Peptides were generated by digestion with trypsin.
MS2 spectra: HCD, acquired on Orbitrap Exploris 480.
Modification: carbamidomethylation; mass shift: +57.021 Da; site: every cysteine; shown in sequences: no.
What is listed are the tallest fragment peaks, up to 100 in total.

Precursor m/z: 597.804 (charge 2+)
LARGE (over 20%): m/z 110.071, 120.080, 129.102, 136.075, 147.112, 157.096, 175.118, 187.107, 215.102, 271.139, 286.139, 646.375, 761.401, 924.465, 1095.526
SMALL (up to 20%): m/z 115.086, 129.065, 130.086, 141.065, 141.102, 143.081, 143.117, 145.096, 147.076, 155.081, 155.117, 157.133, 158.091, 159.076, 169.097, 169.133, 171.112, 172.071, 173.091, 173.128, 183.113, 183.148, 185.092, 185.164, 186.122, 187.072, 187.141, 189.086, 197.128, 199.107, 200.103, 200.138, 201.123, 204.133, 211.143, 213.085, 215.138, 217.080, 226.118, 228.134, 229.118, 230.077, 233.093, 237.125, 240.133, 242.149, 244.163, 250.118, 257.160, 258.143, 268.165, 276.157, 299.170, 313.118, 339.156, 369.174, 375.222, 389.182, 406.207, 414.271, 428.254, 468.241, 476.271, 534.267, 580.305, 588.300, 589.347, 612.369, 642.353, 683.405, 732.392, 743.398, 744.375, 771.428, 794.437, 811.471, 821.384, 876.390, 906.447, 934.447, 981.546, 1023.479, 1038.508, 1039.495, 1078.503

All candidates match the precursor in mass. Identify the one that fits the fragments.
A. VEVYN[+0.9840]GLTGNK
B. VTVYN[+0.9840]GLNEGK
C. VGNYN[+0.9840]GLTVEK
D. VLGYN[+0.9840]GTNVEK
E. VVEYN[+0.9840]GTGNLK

Candidate C, VGNYN[+0.9840]GLTVEK. Number of matched b and y ions: 4 for A, 4 for B, 12 for C, 4 for D and 3 for E.

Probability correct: 99%
Explained peaks:
a2	129.10
y1-NH3	130.09
imm Y	136.08
int. GL-CO	143.12
y1	147.11
b2	157.10
int. GL	171.11
int. GN	172.07
int. TV-CO	173.13
int. TV-H2O	183.11
int. LT-H2O	197.13
int. TV	201.12
int. LT	215.14
int. VE	229.12
y2-H2O	258.14
b3	271.14
y2	276.16
int. N[+0.9840]GL	286.14
y3	375.22
y4	476.27
y5	589.35
y6	646.38
y7-NH3	744.38
y7	761.40
y8-H2O	906.45
y8	924.47
y9	1038.51
y10-NH3	1078.50
y10	1095.53